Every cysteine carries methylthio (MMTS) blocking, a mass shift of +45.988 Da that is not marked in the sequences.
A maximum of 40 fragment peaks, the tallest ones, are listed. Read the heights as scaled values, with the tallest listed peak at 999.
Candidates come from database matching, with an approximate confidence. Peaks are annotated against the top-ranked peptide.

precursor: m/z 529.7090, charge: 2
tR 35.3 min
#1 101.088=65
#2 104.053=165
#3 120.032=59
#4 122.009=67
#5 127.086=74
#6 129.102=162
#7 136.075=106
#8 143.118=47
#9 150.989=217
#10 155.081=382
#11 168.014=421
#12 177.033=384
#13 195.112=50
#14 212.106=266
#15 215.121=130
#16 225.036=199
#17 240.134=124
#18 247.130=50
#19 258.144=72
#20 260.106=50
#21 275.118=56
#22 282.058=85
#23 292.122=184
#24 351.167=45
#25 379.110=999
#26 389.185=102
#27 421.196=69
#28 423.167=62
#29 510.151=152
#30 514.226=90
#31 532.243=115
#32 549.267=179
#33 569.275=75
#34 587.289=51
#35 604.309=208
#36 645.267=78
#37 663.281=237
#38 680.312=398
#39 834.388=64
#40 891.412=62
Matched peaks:
y4 379.110
y1 168.014
b5 680.312
PG internal 155.081
b5-NH3 663.281
y2 225.036
b4 549.267
immonium M 104.053
y5 510.151
b2-H2O 240.134
b4-NH3 532.243
immonium Y 136.075
b6^2+ 389.185
y3 282.058
PG-CO internal 127.086
b2 258.144
b7 834.388
YQM internal 423.167
QM internal 260.106
Top hit: KEYQMPGGC
How sure: near certain, 99%
Elemental formula: C43H67N11O14S3; Precursor mass error: +0.3 ppm; Matched intensity: 62%; Precursor neutral mass: 1057.403 Da; Cleavage: one end was not made by the enzyme; Order taken from the database: K1-E2, Y3-Q4

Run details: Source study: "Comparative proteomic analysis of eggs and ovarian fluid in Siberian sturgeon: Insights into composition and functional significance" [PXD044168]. Species sampled: Acipenser baerii. Comparative proteomic study of eggs and ovarian fluid collected from the same five hormonally stimulated Siberian sturgeon females in the spawning season. The aim was to characterise the protein composition of both materials and identify differentially abundant proteins and their functions. Cleaved with trypsin. Tandem mass spectra were obtained on Orbitrap Exploris 480.